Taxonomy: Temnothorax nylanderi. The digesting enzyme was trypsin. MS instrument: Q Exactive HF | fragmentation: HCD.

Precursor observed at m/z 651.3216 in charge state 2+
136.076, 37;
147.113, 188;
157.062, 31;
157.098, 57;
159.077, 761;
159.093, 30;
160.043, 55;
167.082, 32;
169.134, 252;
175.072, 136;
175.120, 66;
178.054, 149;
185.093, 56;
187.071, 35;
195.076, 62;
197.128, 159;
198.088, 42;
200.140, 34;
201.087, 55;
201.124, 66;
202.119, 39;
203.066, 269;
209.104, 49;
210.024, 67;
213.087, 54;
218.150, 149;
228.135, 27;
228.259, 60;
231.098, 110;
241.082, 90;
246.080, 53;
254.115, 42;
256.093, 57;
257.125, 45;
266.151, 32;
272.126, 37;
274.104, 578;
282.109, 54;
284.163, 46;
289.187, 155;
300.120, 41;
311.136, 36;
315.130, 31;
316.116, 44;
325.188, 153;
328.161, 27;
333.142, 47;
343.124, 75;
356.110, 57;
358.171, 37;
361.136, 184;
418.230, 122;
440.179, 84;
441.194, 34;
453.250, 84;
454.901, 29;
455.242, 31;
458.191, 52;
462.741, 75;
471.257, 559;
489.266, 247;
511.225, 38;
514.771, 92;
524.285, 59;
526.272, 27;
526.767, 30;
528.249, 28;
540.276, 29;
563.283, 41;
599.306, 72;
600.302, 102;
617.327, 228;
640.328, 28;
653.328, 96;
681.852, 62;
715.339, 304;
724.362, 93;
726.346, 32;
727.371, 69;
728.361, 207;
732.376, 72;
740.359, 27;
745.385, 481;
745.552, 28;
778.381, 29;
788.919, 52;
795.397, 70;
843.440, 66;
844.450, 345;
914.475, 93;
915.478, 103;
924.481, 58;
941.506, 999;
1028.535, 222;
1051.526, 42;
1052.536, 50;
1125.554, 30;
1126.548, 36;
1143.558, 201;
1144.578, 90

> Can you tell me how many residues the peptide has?
Number of residues: 13.

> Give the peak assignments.
147.113 (y1), 218.150 (y2), 289.187 (y3), 418.230 (y4), 489.266 (y5), 617.327 (y6), 745.385 (y7), 844.450 (y8), 941.506 (y9), 471.257 (y9++), 1028.535 (y10), 514.771 (y10++), 1143.558 (y11), 159.077 (b2), 274.104 (b3), 361.136 (b4), 458.191 (b5), 200.140 (y2-H2O), 201.124 (y2-NH3), 600.302 (y6-NH3), 727.371 (y7-H2O), 728.361 (y7-NH3), 924.481 (y9-NH3), 462.741 (y9-NH3++), 1125.554 (y11-H2O), 1126.548 (y11-NH3), 563.283 (y11-H2O++), 256.093 (b3-H2O), 343.124 (b4-H2O), 440.179 (b5-H2O), 333.142 (a4), 157.098 (int(SP-CO)), 167.082 (int(SP-H2O)), 169.134 (int(PV-CO)), 175.072 (int(DS-CO)), 185.093 (int(SP)), 187.071 (int(AD)), 197.128 (int(PV)), 201.087 (int(AE)), 203.066 (int(DS)), 228.135 (int(VQ)), 254.115 (int(AEA-H2O)), 257.125 (int(QQ)), 266.151 (int(SPV-H2O)), 272.126 (int(AEA)), 282.109 (int(DSP-H2O)), 284.163 (int(SPV)), 300.120 (int(DSP)), 325.188 (int(PVQ)), 328.161 (int(QQA)), 524.285 (int(PVQQA)), 653.328 (int(PVQQAE))

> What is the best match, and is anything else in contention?
SADSPVQQAEAAK (99%)